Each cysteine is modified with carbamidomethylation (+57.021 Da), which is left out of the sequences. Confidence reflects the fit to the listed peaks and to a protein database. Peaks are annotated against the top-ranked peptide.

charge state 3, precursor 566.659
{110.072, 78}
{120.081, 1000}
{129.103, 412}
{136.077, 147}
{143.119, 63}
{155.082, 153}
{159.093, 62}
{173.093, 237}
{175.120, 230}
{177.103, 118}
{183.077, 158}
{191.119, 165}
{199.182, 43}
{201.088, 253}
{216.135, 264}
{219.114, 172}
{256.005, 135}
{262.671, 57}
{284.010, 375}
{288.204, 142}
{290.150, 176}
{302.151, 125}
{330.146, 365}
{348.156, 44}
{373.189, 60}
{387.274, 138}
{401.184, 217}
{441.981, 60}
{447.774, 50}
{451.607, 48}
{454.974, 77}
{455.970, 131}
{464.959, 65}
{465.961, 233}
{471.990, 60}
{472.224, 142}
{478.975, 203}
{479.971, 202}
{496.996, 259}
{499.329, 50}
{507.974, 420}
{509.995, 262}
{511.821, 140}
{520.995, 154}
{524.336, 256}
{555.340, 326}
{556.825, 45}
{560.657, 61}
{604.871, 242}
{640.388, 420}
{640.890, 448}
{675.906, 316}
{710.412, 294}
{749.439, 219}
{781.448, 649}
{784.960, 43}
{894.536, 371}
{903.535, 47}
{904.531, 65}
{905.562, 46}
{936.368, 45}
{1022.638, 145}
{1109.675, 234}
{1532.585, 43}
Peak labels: 175.12 (y1 +R) | 288.20 (y2 +I) | 387.27 (y3 +V) | 524.34 (y4 +H) | 262.67 (y4^2) | 710.41 (y5 +W) | 781.45 (y6 +A) | 894.54 (y7 +I) | 447.77 (y7^2) | 1022.64 (y8 +K) | 511.82 (y8^2) | 1109.68 (y9 +S) | 555.34 (y9^2) | 604.87 (y10^2 +V) | 640.39 (y11^2 +A) | 675.91 (y12^2 +A) | 749.44 (y13^2 +F) | 784.96 (y14^2 +A) | 201.09 (b2 +EA) | 348.16 (b3 +F) | 183.08 (b2-18) | 330.15 (b3-18) | 401.18 (b4-18) | 472.22 (b5-18) | 173.09 (a2) | 560.66 (precursor-18^3) | 191.12 (int. AF-28) | 216.14 (int. SK) | 219.11 (int. AF) | 290.15 (int. AFA) | 110.07 (imm H) | 120.08 (imm F) | 159.09 (imm W) | 640.89 (y11^2 M+1)
Candidate sequences:
1. EAFAAVSKIAWHVIR (99%)
Modifications: none
Formula: C80H124N22O19
Explained intensity: 66%
Cleavages seen: 14 of 14
Organism: Homo sapiens
Order taken from the database: none

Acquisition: The sample material stems from Homo sapiens. Proteolytic enzyme: trypsin. These are HCD spectra.